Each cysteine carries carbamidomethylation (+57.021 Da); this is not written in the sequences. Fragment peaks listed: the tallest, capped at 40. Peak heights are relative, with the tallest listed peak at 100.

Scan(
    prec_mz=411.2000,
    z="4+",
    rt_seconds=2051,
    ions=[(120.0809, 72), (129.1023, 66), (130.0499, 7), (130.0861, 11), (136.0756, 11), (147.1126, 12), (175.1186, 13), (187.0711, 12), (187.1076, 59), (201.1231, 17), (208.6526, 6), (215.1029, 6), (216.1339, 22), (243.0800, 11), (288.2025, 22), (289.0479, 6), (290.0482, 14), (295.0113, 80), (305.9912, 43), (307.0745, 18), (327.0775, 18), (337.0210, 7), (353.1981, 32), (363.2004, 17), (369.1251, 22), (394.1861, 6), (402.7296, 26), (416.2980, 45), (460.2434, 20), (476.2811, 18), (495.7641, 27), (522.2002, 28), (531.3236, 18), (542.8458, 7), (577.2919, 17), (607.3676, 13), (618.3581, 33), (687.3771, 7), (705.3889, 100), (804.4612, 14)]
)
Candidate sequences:
1) SKFCEADVSSDLRK	0.90
PTMs: only the fixed ones; Elemental formula: C68H112N20O25S; Precursor error: -7.3 ppm; Explained intensity: 62%; Order not fixed by the main ion series: S1-K2, C4-E5, L12-R13
Assignments: y6 at 705.3889; imm. F at 120.0809; y1-H2O at 129.1023; int. VS at 187.1076; y3 at 416.2980; y5 at 618.3581; y6^2 at 353.1981; y9^2 at 495.7641; y7^2 at 402.7296; b2 at 216.1339; y8^2 at 460.2434; y4 at 531.3236; b3 at 363.2004; y7 at 804.4612; y1 at 147.1126; int. AD at 187.0711; y1-NH3 at 130.0861; y6-H2O at 687.3771; int. DV at 215.1029; y3^2 at 208.6526

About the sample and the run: Source organism: Homo sapiens. Digested with trypsin. The method of fragmentation was HCD.